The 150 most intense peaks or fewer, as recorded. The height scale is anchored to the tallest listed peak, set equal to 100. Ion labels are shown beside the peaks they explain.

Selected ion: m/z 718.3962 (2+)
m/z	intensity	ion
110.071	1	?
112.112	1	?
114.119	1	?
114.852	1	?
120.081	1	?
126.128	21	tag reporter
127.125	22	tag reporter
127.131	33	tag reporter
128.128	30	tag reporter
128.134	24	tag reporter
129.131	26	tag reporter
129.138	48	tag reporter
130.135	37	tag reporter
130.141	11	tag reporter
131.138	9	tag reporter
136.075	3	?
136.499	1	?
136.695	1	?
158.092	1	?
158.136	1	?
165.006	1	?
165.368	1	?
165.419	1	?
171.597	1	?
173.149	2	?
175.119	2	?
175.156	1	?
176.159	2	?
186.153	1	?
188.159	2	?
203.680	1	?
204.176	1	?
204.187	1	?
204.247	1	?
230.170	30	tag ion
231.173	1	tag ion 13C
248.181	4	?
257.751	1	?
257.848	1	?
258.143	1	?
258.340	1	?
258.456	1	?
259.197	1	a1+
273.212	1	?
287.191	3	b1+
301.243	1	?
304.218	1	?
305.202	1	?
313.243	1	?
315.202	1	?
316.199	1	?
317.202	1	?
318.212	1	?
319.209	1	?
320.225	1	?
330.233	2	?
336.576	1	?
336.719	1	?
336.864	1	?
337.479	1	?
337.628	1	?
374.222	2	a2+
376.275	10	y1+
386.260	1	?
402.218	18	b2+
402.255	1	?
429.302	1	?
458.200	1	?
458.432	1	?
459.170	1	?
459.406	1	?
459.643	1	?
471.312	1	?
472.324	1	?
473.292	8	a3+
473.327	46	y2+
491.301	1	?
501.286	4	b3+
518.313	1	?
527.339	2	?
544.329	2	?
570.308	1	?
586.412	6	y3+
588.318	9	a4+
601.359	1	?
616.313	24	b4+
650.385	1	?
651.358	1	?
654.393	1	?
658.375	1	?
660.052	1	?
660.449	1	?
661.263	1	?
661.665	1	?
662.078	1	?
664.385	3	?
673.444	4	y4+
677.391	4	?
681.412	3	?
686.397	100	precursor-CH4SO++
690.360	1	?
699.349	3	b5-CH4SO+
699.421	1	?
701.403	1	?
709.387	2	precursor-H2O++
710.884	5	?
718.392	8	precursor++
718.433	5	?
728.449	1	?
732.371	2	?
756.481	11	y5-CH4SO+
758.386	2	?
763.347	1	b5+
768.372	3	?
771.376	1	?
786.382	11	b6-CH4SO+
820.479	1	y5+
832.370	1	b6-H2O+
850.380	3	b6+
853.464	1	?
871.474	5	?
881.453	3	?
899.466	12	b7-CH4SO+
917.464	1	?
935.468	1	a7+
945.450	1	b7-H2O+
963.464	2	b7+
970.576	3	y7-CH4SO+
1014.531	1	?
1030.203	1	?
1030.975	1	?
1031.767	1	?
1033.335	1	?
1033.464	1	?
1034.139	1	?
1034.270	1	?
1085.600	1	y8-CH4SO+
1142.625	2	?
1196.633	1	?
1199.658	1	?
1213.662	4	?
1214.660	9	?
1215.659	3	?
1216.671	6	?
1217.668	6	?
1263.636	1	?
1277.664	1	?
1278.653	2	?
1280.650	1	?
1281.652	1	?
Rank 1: (tmt)-GDVDM(ox)SLPK(tmt)
Assignment confidence: very high
PTMs: a TMT 6/10/11-plex tag on the N-terminus, oxidation on M5 and a TMT 6/10/11-plex tag on K9
Calculated mass: 1434.7794 Da
Error: -1.1 ppm
Share of listed intensity explained: 79%
Protein match: AHNAK nucleoprotein (Ahnak, E9Q616)
Precursor neutral mass: 1434.778 Da

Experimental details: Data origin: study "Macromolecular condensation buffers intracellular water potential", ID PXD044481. This one is from Mus musculus. The sample: material: primary lung fibroblasts; tmt channels: control, hypoosmotic, hyperosmotic, low temperature, high temperature (duplicates) mixed in one run. Proteolytic enzyme: trypsin. Spectra from Q Exactive, fragmentation method HCD.